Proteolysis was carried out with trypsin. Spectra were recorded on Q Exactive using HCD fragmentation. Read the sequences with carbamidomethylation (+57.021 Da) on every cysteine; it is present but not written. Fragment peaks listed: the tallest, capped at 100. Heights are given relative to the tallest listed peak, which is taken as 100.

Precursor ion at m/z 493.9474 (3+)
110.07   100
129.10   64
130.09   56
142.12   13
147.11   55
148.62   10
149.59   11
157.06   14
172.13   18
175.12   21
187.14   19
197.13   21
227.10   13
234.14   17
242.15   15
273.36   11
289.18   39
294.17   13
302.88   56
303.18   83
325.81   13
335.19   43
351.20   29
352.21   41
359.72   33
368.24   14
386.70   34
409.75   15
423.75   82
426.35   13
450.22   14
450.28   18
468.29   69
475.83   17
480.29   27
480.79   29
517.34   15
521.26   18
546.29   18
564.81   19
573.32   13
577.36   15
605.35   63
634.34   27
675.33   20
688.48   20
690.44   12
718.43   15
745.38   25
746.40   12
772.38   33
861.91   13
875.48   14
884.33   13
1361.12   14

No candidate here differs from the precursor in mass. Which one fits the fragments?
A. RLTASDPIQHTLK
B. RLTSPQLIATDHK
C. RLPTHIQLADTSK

(C)

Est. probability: 99%
Fragment annotation: imm. H (110.07), b5++ (303.18), b7++ (423.75), b4+ (468.29), y1-H2O+ (129.10), b5+ (605.35), y1-NH3+ (130.09), y1+ (147.11), y3+ (335.19), b6++ (359.72), b8++ iso1 (480.79), y6+ (634.34), b8++ (480.29), y7-NH3+ (745.38), b3-H2O++ (175.12), b10-NH3++ (564.81), y5+ (521.26), b4-H2O+ (450.28), y2+ (234.14), b6+ (718.43), IQ internal (242.15), y4+ (450.22), y8+ (875.48), b10++ (573.32), b5-H2O++ (294.17), a6+ (690.44)